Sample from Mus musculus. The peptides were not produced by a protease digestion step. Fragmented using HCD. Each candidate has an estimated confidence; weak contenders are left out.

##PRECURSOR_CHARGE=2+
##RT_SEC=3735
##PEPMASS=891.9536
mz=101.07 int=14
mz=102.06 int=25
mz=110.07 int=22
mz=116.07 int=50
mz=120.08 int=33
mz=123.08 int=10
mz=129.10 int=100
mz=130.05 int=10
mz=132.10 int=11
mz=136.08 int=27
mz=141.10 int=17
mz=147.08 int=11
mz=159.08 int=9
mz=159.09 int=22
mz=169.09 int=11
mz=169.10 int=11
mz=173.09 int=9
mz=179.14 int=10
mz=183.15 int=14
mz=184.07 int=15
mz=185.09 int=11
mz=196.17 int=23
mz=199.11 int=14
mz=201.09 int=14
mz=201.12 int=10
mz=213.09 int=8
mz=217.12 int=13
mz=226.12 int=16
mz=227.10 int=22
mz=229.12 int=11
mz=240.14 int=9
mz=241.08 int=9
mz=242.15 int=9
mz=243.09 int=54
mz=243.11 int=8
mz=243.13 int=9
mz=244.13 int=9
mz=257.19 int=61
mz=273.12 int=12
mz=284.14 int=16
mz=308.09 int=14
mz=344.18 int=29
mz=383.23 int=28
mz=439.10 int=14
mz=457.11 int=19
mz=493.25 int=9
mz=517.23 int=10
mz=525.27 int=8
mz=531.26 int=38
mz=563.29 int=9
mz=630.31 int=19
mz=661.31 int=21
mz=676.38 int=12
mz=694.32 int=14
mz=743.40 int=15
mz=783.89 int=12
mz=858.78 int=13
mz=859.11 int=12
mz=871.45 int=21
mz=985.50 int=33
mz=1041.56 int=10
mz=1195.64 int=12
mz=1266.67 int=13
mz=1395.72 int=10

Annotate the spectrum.
116.07 [y1 +P]; 217.12 [y2 +T]; 517.23 [b5]; 630.31 [b6 +I]; 743.40 [b7 +L]; 871.45 [b8 +Q]; 985.50 [b9 +N]; 493.25 [b9(2+)]; 1195.64 [b11 +PL]; 1266.67 [b12 +A]; 1395.72 [b13 +E]; 783.89 [b15(2+) +NG]; 199.11 [y2-H2O]; 101.07 [immonium Q]; 102.06 [immonium E]

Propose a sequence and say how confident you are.
- KADSDILQNPLAENGTP, probability 98%

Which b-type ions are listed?
b5, b6, b7, b8, b9, b11, b12, b13 and b15.